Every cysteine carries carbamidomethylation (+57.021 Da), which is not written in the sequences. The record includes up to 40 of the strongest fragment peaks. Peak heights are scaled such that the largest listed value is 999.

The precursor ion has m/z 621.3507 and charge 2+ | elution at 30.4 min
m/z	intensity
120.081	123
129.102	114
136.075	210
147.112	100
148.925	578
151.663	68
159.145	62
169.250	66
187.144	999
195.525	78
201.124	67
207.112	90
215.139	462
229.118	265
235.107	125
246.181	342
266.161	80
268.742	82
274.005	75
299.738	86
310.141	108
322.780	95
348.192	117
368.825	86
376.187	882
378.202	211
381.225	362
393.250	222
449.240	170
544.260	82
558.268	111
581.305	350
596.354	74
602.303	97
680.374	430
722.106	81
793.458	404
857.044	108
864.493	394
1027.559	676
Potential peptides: unidentified
Precursor neutral mass: 1240.687 Da

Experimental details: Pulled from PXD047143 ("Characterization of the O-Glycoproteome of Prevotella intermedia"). Source organism: Prevotella intermedia ATCC 25611 = DSM 20706. Prevotella intermedia was fractionated into membrane, soluble, detergent-extracted inner membrane and outer membrane vesicle samples to characterise its O-glycoproteome. Some membrane and vesicle samples were partially deglycosylated with trifluoromethanesulfonic acid. Proteins were separated by SDS-PAGE into 12 gel segments, digested and analysed by LC-MS/MS. Sample conditions: strain: ATCC 25611. Protein digestion was performed with trypsin. MS used: Orbitrap Fusion Lumos.